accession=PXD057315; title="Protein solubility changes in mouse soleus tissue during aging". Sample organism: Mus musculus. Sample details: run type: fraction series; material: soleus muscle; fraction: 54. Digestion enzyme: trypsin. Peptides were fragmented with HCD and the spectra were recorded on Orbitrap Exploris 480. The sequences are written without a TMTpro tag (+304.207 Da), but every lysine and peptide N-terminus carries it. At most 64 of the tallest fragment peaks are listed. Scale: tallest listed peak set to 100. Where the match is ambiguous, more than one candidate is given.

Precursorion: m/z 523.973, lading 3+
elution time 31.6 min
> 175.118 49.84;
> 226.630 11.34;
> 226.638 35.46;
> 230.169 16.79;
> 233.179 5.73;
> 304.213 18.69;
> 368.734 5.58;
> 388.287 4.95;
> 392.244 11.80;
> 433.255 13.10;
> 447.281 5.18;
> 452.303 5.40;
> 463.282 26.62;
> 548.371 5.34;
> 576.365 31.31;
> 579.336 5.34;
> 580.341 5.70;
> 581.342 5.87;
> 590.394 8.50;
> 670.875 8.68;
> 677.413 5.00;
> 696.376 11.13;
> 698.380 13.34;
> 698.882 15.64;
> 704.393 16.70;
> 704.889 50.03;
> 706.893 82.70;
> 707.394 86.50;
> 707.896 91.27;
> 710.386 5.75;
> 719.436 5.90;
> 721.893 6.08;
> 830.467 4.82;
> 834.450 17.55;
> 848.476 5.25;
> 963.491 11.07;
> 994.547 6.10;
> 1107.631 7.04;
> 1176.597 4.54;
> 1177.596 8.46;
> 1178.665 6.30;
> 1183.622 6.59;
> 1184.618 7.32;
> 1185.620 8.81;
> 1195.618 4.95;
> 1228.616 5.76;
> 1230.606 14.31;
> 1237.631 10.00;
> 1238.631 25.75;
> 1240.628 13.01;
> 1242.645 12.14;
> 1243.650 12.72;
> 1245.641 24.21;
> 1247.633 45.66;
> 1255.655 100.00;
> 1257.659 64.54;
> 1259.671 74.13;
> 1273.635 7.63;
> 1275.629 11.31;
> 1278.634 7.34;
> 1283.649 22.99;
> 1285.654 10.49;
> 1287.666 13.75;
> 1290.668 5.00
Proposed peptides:
- SALEEEKR (near certain, 99%)
Mods: only the fixed ones
Elemental formula: C55[13C]14H118N14[15N]4O22
Calculated monoisotopic mass: 1568.9019 Da
Bond coverage: 7 of 7
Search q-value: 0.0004
Interpreted peaks: 175.118 (y1); 304.213 (y2^2); 368.734 (y3^2); 392.244 (b1); 433.255 (y4^2); 463.282 (b2); 548.371 (a3); 576.365 (b3); 590.394 (y2-NH3); 719.436 (y3-NH3); 834.450 (b5); 848.476 (y4-NH3); 963.491 (b6); 994.547 (y5); 1107.631 (y6); 1178.665 (y7)